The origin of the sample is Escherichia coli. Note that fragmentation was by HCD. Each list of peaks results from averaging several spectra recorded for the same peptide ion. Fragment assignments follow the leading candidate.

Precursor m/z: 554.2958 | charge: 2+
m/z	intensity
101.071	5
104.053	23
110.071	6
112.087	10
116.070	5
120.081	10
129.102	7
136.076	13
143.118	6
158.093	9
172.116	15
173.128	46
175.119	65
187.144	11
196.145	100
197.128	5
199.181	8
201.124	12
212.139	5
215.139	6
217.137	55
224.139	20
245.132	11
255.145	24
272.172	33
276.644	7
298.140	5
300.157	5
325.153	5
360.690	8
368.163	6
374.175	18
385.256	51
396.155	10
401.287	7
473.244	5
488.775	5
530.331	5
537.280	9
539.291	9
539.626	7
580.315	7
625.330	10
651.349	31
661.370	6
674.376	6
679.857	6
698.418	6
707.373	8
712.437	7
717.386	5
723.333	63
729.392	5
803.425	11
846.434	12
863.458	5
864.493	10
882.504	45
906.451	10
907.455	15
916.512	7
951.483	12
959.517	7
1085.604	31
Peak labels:
y1 +R: 175.119
y2 +P: 272.172
y3 +I: 385.256
y7: 863.458
y8++ +L: 488.775
b2 +ML: 245.132
b3 +E: 374.175
b4 +V: 473.244
b6 +LD(+21.98): 723.333
y1-NH3: 158.093
y2-NH3: 255.145
y6-NH3: 717.386
y7-NH3: 846.434
y8-NH3: 959.517
a2: 217.137
immonium M: 104.053
immonium R-NH3: 112.087
Peptide call: MLEVLDIPR and a sodium ion in place of a proton (+21.982 Da), position not fixed by the fragments
Reliability: confident
Protein's organism: Escherichia coli